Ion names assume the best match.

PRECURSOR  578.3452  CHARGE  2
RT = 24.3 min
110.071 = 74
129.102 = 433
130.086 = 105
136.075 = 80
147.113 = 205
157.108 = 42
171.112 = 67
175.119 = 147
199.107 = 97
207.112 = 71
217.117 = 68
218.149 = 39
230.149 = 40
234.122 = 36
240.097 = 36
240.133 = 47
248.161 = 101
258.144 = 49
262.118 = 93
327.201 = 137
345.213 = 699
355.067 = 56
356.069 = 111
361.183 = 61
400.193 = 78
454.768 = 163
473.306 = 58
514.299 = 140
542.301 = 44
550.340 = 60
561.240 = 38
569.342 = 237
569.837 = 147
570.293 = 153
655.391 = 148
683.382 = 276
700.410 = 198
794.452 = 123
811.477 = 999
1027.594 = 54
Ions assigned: 811.477 = b7 | 345.213 = y3 | 129.102 = y1-H2O | 683.382 = b6 | 569.342 = precursor-H2O^2 | 147.113 = y1 | 454.768 = b8^2 | 570.293 = b5 | 655.391 = a6 | 569.837 = precursor-NH3^2 | 327.201 = y3-H2O | 794.452 = b7-NH3 | 130.086 = y1-NH3 | 248.161 = y2 | 199.107 = internal PT | 400.193 = b3 | 171.112 = internal GI | 473.306 = y4 | 542.301 = a5 | 230.149 = y2-H2O
Proposed peptide: RNEGIIKPTK
Est. probability: 99%
Lower-ranked matches: -
Modified residues: none
Elemental formula: C50H90N16O15
Mass error: -1.1 ppm
Explained intensity: 74%
Backbone bonds with an ion: 6 of 9
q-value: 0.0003
Taxon: Mus musculus
Residues the ladder does not order: R1-E3, G4-I5

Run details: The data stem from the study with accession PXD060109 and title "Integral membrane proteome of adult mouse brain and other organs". Taxonomy: Mus musculus. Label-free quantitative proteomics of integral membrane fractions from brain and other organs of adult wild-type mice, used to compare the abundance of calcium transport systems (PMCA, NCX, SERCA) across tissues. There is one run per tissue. For digestion, trypsin was used.